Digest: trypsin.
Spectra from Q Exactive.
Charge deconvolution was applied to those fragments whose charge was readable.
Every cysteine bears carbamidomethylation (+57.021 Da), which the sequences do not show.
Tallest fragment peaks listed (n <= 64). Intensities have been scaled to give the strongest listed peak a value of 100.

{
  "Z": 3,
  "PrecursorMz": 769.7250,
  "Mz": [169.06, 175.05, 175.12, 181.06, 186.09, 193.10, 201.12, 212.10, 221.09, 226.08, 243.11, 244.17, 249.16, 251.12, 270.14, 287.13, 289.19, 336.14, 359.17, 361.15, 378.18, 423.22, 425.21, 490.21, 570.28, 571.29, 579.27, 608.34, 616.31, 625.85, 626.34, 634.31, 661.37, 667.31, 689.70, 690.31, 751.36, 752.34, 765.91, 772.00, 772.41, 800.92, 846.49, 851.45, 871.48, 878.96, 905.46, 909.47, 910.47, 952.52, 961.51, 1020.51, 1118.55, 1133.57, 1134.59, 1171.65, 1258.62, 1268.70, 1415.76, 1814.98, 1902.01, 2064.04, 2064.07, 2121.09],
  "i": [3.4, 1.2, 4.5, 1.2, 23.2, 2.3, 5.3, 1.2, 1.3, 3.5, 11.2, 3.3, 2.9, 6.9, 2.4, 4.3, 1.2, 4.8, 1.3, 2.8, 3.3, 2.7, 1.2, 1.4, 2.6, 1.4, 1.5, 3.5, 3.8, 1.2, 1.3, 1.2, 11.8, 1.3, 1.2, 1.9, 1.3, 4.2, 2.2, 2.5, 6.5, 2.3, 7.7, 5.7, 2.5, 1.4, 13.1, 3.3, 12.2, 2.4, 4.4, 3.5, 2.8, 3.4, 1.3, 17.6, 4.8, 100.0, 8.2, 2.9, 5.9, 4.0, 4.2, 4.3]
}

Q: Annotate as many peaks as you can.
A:
m/z 289.19: y3 +AAK
m/z 661.37: y6 +PFQ
m/z 846.49: y8 +GK
m/z 961.51: y9 +D
m/z 1171.65: y11 +PI
m/z 1268.70: y12 +P
m/z 1415.76: y13 +F
m/z 800.92: y15^2 +AN
m/z 851.45: y16^2 +T
m/z 1814.98: y17 +L
m/z 1902.01: y18 +S
m/z 186.09: b2 +NA
m/z 243.11: b3 +G
m/z 201.12: y2-17
m/z 625.85: y12-18^2
m/z 626.34: y12-17^2
m/z 169.06: b2-17
m/z 226.08: b3-17
m/z 690.31: b7-17
m/z 193.10: int(GY-28)
m/z 221.09: int(GY)
m/z 287.13: int(TAN)
m/z 359.17: int(NFP)
m/z 423.22: int(PPID)
m/z 608.34: int(PPIDGK)

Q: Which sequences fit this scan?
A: NAGYSLTANFPPIDGKPFQAAK
Confidence in the match: highly likely, 90%